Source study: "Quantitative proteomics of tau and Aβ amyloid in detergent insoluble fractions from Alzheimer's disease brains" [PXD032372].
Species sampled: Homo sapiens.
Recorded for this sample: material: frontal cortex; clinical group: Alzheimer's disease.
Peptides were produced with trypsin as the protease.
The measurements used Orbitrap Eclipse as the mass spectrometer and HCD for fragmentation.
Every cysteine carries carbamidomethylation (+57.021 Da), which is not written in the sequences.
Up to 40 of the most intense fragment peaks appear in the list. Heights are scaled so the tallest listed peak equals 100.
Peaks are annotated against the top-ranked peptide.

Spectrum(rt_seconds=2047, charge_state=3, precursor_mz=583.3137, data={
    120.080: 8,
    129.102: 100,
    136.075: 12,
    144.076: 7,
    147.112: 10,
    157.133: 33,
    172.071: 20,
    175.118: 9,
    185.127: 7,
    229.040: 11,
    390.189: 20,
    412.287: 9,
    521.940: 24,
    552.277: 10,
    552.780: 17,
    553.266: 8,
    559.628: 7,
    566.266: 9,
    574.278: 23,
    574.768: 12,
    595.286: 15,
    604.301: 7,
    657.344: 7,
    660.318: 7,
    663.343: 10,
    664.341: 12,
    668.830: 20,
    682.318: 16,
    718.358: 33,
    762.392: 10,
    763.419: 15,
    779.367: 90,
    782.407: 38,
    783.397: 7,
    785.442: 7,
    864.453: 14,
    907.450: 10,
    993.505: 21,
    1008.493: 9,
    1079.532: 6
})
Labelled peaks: y7 = 779.367, y14++ = 782.407, a2 = 157.133, y13++ = 718.358, y14+++ = 521.940, y12++ = 668.830, y7++ = 390.189, y6 = 682.318, y5 = 595.286, y8 = 907.450, y9 = 1008.493, y1 = 175.118, b4 = 412.287, immonium F = 120.080, y11++ = 604.301, b2 = 185.127, y12-NH3++ = 660.318, y10 = 1079.532
Interpretation: AIKVEQATKPSFESGR
Probability: 99%
Other contenders: nothing close
Monoisotopic mass: 1746.9264 Da
Error: -4.1 ppm
Backbone bonds with an ion: 11 of 15
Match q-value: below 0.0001
Organism: Homo sapiens